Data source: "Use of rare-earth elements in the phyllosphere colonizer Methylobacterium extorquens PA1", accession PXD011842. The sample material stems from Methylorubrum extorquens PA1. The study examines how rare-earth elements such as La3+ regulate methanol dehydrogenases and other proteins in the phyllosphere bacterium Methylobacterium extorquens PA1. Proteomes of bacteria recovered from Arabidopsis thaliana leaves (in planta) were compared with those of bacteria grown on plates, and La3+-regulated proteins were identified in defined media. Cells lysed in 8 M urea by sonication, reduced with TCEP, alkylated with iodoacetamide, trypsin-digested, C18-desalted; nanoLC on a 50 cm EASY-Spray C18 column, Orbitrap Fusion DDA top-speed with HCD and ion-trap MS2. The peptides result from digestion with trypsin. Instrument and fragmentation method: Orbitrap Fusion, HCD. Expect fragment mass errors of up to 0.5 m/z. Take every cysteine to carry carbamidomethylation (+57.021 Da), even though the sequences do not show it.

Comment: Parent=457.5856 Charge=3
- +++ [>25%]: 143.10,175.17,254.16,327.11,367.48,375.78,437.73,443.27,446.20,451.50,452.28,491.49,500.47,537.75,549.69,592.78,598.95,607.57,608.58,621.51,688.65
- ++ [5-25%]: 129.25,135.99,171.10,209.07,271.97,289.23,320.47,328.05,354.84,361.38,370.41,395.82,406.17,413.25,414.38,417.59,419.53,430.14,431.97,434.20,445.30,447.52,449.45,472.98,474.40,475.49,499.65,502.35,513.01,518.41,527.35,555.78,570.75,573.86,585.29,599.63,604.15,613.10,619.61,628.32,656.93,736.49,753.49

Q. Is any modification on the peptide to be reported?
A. No, none.

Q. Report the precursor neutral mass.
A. With 1.00728 as the proton mass, (m/z − 1.00728) × 3 = 1369.735 Da.

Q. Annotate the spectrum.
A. {"y(1)": 175.17, "b(4)^2+": 254.16, "b(6)^2+": 375.78, "b(7)^2+": 449.45, "precursor-18^3+": 451.50, "y(4)": 474.40, "b(9)^2+": 549.69, "b(10)^2+ or y(10)-18^2+": 598.95, "y(5)": 621.51, "y(6)": 736.49}

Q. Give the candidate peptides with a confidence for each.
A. RGHRQDFTVVR (almost certain)

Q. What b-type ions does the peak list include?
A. b4, b6, b7 and b9.